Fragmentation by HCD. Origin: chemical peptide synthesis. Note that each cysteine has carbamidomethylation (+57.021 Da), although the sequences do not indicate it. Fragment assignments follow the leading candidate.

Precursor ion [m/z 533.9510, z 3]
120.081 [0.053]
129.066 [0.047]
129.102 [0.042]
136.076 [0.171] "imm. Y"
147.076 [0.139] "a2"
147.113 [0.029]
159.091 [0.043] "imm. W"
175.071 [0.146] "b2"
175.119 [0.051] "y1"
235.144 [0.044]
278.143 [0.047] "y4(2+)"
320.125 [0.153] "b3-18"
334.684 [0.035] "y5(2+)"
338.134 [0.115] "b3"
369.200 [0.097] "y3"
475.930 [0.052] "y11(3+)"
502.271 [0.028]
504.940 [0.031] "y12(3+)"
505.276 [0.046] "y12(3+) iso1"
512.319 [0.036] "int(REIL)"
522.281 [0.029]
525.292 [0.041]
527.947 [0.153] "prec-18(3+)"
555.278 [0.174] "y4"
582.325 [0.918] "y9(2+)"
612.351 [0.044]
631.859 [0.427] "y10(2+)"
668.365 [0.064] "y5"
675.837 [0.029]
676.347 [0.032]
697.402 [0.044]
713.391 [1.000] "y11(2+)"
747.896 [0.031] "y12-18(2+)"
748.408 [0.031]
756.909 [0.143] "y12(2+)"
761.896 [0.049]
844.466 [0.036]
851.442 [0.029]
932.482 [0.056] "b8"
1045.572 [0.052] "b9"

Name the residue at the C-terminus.
The residue is arginine (R).

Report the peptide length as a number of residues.
13 residues.

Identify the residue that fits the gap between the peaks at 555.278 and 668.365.
Delta = 113.087; match: leucine or isoleucine (L/I) (residue mass 113.084).

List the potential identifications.
SSYVPREILWGHR (99%)